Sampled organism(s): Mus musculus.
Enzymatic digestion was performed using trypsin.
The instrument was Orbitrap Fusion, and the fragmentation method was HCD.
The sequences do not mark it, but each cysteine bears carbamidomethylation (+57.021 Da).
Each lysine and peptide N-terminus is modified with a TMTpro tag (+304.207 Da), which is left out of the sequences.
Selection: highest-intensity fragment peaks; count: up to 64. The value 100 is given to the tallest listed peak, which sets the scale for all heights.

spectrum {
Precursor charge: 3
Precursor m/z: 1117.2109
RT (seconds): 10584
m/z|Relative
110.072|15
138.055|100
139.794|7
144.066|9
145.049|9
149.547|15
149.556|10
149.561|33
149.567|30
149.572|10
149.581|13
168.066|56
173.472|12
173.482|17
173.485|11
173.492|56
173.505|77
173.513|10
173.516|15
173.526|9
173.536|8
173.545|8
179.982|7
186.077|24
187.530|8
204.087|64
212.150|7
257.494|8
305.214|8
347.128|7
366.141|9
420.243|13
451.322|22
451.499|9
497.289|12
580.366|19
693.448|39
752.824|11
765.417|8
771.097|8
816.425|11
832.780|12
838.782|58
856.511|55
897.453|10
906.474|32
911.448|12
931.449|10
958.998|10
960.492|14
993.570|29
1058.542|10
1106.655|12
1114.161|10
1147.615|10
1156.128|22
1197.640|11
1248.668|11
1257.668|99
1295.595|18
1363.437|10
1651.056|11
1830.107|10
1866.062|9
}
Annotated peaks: y1 at 451.322; y2 at 580.366; y3 at 693.448; y4 at 856.511; y5 at 993.570; y5(2+) at 497.289; y6 at 1106.655; b1 at 420.243; b5-18 at 816.425; ox HexNAc fragment at 138.055; ox HexNAc fragment at 144.066; ox HexNAc-2H2O at 168.066; ox HexNAc-H2O at 186.077; ox HexNAc at 204.087; ox HexHexNAc at 366.141; Y1(3+) at 838.782; Y2(3+) at 906.474; Y3(3+) at 960.492; Y0(2+) at 1156.128; Y1(2+) at 1257.668; immonium H at 110.072; intact tag at 305.214
Top candidate: DNATQEEILHYLEK with an N-glycan of about 1038 Da, composition not settled, 90%
Measured neutral mass: 3348.611 Da